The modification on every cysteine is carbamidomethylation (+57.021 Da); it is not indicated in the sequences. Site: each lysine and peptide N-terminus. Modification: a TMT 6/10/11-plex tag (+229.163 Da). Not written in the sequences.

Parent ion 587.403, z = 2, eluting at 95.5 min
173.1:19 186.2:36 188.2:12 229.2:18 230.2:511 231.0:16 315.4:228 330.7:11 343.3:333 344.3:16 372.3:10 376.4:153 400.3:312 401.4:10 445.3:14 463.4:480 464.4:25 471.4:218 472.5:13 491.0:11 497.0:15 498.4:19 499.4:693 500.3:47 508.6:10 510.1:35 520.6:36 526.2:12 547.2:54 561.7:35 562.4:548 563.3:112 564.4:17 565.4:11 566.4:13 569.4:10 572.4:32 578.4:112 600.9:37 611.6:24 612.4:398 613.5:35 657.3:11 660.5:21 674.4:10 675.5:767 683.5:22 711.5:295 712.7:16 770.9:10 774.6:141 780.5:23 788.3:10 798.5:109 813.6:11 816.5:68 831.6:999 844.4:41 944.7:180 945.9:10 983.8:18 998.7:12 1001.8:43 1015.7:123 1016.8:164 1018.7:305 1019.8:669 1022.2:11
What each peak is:
376.4,y1
463.4,y2
562.4,y3
675.5,y4
774.6,y5
831.6,y6
343.3,b1
400.3,b2
499.4,b3
612.4,b4
711.5,b5
798.5,b6
780.5,b6-H2O
315.4,a1
471.4,a3
683.5,a5
578.4,precursor-H2O++
401.4,b2 M+1
464.4,y2 M+1
500.3,b3 M+1
563.3,y3 M+1
613.5,b4 M+1
Top candidate: IGVIVSK
ID confidence: almost certain
PTMs: only the fixed ones | Monoisotopic mass: 1172.7898 Da | From protein: 40S ribosomal protein S4 (PAPYR_1724, A0ABQ8UVP0) | Taxon: Paratrimastix pyriformis | Order not fixed by the main ion series: none

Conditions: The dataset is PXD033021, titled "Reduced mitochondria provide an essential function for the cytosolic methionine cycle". Origin (species): Paratrimastix pyriformis. Experimental condition: material: cells; tmt channels: differential centrifugation subcellular fractions (LOPIT). Proteolysis was carried out with trypsin. Acquisition details: instrument Orbitrap Fusion, fragmentation CID. Low-resolution MS/MS; allow 0.5 m/z on fragment masses.